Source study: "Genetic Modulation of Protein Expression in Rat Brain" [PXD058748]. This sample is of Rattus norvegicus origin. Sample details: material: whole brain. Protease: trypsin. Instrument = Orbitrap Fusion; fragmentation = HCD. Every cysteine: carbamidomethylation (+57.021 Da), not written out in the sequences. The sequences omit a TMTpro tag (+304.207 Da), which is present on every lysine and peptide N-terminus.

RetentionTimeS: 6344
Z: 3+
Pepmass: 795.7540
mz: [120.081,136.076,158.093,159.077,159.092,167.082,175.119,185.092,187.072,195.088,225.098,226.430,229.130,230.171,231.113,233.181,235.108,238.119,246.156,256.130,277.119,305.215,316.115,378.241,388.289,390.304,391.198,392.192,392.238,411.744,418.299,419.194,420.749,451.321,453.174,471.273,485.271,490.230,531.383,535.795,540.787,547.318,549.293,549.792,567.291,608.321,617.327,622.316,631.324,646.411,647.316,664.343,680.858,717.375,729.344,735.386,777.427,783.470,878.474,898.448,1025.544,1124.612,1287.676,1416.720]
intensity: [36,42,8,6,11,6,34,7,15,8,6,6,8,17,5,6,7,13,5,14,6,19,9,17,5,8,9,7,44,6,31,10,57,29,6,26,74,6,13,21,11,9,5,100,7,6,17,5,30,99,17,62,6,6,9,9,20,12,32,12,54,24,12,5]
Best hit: LLDHGEEYVFTLPSAYAR
Probability: 99%
Mods: only the fixed ones | Error: +2.7 ppm | Matched intensity: 81% | Backbone bonds with an ion: 15 of 17 | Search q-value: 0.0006 | Protein match: Oxysterol-binding protein (Osbpl10, F1LWM8) | Location: 582-599 | Measured neutral mass: 2384.240 Da | Residues whose order the peaks leave open: S14-Y16
Peak identities:
120.081  Imm-F
136.076  Imm-Y
158.093  y1-NH3
159.077  int. SA
167.082  int. PS-H2O
175.119  y1
185.092  int. PS
187.072  int. GE
195.088  int. HG
229.130  y2-NH3
235.108  int. AY
238.119  int. PSA-H2O
246.156  y2
256.130  int. PSA
305.215  tag ion
316.115  int. GEE
390.304  a1
392.192  y3-NH3
392.238  b4(2+)
411.744  b5-H2O(2+)
418.299  b1
419.194  int. PSAY
420.749  b5(2+)
453.174  int. HGEE
485.271  b6(2+)
490.230  int. PSAYA
531.383  b2
540.787  b7-H2O(2+)
549.792  b7(2+)
567.291  y5
622.316  b8-H2O(2+)
631.324  b8(2+)
646.411  b3
647.316  y6-NH3
664.343  y6
680.858  b9(2+)
777.427  y7
783.470  b4
878.474  y8
1025.544  y9
1124.612  y10
1287.676  y11
1416.720  y12